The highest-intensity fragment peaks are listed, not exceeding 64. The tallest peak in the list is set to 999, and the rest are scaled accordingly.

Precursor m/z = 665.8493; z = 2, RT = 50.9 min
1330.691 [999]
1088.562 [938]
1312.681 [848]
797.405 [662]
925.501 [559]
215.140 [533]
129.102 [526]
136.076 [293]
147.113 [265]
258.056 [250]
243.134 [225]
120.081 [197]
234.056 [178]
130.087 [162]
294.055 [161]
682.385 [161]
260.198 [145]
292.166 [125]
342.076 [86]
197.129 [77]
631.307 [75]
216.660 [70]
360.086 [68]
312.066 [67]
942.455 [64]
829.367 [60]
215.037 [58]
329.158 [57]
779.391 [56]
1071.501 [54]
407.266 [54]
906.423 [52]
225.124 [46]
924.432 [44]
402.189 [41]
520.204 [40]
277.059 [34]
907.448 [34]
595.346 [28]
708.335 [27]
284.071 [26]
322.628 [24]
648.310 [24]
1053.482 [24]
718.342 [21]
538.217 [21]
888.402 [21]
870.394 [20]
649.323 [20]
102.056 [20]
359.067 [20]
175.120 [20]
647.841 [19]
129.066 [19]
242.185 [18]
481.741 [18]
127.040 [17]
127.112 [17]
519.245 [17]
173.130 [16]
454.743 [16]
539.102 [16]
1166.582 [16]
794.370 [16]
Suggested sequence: EIYKDSSTFLK
How sure: very strong, 99%
Runners-up: none close
Modifications: none
Theoretical neutral mass: 1329.6816 Da
Protein's organism: Homo sapiens
Precursor neutral mass: 1329.684 Da
Labelled peaks: a1 at 102.056; F immonium at 120.081; y1-H2O at 129.102; y1-NH3 at 130.087; Y immonium at 136.076; y1 at 147.113; a2 at 215.140; b2-H2O at 225.124; y2-H2O at 242.185; b2 at 243.134; y2 at 260.198; internal YK at 292.166; y3 at 407.266; y8-NH3^2 at 454.743; y5 at 595.346; b5-H2O at 631.307; b5 at 649.323; y6 at 682.385; b6-H2O at 718.342; y7-H2O at 779.391; y7 at 797.405; b8-H2O at 906.423; b8 at 924.432; y8 at 925.501; b9-H2O at 1053.482; b9 at 1071.501; y9 at 1088.562; b10-H2O at 1166.582; p at 1330.691

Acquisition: The material is from Homo sapiens. Sample conditions: extract: MHC class I immunoprecipitated peptides. Sample preparation did not include digestion with a protease. The mass spectrometer used for acquisition was orbitrap.